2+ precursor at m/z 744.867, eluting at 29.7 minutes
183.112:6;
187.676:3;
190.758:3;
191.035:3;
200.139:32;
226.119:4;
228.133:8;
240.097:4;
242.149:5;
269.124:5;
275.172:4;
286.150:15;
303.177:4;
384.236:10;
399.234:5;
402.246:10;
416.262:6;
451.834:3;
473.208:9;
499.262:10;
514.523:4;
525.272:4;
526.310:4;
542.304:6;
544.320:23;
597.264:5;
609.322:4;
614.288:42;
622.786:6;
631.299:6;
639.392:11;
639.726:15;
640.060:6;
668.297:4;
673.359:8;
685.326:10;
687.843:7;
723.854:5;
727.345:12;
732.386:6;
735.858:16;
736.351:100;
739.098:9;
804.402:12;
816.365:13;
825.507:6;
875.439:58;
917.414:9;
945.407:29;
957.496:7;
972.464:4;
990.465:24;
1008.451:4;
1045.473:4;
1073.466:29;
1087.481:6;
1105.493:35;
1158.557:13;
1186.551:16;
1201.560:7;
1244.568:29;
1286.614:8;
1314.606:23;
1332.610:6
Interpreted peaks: 200.139 is a(2), 228.133 is b(2), 242.149 is internal QI, 286.150 is y(2)-NH3, 303.177 is y(2), 384.236 is b(3), 399.234 is y(3)-NH3, 416.262 is y(3), 473.208 is b(8)^2+, 499.262 is b(4), 526.310 is y(4)-H2O, 544.320 is y(4), 597.264 is b(5)-NH3, 614.288 is b(5), 622.786 is y(10)-NH3^2+, 631.299 is y(10)^2+, 668.297 is b(6)-NH3, 673.359 is y(5), 685.326 is b(6), 687.843 is y(11)^2+, 735.858 is precursor-H2O^2+, 736.351 is precursor-NH3^2+, 804.402 is y(6), 816.365 is b(7), 875.439 is y(7), 917.414 is a(8), 945.407 is b(8), 972.464 is y(8)-H2O, 990.465 is y(8), 1045.473 is a(9), 1073.466 is b(9), 1087.481 is y(9)-H2O, 1105.493 is y(9), 1158.557 is a(10), 1186.551 is b(10), 1244.568 is y(10)-NH3, 1286.614 is a(11), 1314.606 is b(11)
Suggested sequence: NIRDDAMEQIQR
Confidence: very high
Mods: none; Share of listed intensity explained: 81%; Backbone bonds with an ion: 11 of 11; Protein: Putative integral membrane protein (CTHT_0001930, G0RZ72); Residues: 150-161; Organism: Chaetomium thermophilum; Order taken from the database: none

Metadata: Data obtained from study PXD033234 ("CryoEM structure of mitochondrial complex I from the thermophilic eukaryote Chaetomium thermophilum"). The sample under study is from Thermochaetoides thermophila. Experimental condition: material: purified mitochondrial complex I. Peptides were produced with trypsin as the protease. Precursors were fragmented using HCD; instrument: Orbitrap Fusion Lumos.